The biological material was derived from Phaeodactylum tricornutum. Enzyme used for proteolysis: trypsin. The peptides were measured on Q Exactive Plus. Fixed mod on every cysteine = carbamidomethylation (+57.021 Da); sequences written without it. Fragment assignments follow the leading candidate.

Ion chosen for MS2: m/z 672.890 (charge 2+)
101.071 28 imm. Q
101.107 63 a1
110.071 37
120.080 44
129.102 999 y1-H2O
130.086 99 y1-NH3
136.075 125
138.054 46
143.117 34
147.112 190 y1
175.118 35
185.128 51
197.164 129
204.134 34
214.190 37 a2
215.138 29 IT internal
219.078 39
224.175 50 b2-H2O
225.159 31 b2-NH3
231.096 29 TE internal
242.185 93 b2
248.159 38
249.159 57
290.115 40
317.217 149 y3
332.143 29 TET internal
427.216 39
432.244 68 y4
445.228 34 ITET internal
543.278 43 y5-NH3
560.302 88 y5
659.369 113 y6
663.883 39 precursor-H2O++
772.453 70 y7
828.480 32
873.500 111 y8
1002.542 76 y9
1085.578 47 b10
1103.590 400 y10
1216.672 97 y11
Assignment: KITETIVQDGLK 99%
Elemental formula: C59H105N15O20
Intensity explained: 79%
Bond coverage: 11 of 11
Observed mass: 1343.765 Da
Residues whose order the peaks leave open: none